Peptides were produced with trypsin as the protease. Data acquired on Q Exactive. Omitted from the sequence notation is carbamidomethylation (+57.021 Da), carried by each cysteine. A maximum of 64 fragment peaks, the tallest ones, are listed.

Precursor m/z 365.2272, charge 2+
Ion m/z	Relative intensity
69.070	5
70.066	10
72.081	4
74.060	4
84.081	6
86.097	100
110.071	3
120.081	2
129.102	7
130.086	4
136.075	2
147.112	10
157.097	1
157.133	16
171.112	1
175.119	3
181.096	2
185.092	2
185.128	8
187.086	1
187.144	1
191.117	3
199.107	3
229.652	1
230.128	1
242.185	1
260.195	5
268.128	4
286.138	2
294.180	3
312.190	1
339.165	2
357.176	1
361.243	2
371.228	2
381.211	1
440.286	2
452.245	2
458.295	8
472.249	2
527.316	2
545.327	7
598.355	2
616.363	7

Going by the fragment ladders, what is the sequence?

The precursor m/z of 365.2272 at charge 2+ translates to a neutral mass of 728.440 Da.

y fragments, read from the C-terminus, starting with one water and one proton (19.018):
y1 147.112: +128.094 = K
y2 260.195: +113.083 = L/I
y3 361.243: +101.048 = T
y4 458.295: +97.052 = P
y5 545.327: +87.032 = S
y6 616.363: +71.036 = A
Between the last y ion and the whole peptide (MH+): 113.08 = L/I

The match is the peptide IASPTLK. Its calculated mass is 728.443 Da. Caveat: nothing in these steps tells L from I.

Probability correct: 0.99
Matched peaks: 147.11 [y1], 260.20 [y2], 361.24 [y3], 458.30 [y4], 229.65 [y4^2+], 545.33 [y5], 616.36 [y6], 185.13 [b2], 129.10 [y1-H2O], 130.09 [y1-NH3], 242.19 [y2-H2O], 440.29 [y4-H2O], 527.32 [y5-H2O], 598.36 [y6-H2O], 452.25 [b5-H2O], 157.13 [a2], 157.10 [internal SP-CO], 171.11 [internal PT-CO], 181.10 [internal PT-H2O], 185.09 [internal SP], 199.11 [internal PT], 268.13 [internal SPT-H2O], 286.14 [internal SPT], 294.18 [internal PTL-H2O], 312.19 [internal PTL], 357.18 [internal ASPT], 70.07 [immonium P], 74.06 [immonium T], 84.08 [immonium K-NH3], 86.10 [immonium L/I]